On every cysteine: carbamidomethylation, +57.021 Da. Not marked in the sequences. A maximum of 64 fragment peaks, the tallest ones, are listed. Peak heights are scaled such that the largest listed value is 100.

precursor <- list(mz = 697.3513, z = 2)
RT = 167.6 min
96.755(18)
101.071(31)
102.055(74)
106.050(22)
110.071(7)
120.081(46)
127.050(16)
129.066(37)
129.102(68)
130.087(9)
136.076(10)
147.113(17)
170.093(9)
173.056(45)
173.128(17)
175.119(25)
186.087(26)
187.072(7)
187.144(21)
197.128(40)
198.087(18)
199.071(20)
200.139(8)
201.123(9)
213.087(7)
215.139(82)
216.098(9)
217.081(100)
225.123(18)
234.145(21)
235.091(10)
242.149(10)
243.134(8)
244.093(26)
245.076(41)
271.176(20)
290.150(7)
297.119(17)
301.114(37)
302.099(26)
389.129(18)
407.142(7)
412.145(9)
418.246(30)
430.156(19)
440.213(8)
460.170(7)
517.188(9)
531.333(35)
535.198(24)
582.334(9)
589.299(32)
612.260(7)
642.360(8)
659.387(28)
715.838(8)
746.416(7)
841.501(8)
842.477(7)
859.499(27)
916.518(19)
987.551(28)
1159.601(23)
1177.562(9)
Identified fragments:
ion	m/z
y(1)	106.05
y(2)	235.09
y(4)	407.14
y(6)	535.20
b(2)	200.14
b(3)	271.18
b(4)	418.25
b(5)	531.33
b(6)	659.39
b(7)	746.42
b(8)	859.50
b(9)	916.52
b(10)	987.55
b(12)	1159.60
y(2)-H2O	217.08
y(4)-H2O	389.13
y(5)-H2O	460.17
y(6)-H2O	517.19
b(6)-NH3	642.36
b(8)-H2O	841.50
b(8)-NH3	842.48
GAG internal	186.09
LGA internal	242.15
AGD internal	244.09
AAF internal	290.15
GAGD internal	301.11
GDE internal	302.10
imm Q	101.07
imm E	102.06
imm F	120.08
Ranking:
  KAAFLQSLGAGDES (confident, 99%)
Theoretical neutral mass: 1392.6885 Da
Precursor error: -0.3 ppm
Explained intensity: 51%
Neutral mass: 1392.688 Da
Residues the ladder does not order: K1-A2, G11-D12

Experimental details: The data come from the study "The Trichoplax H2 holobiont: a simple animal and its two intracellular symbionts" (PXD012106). Sample origin: Trichoplax sp. H2. Sample conditions: material: whole animals. For digestion, trypsin was used. Fragmentation was carried out by HCD, with Q Exactive as the instrument.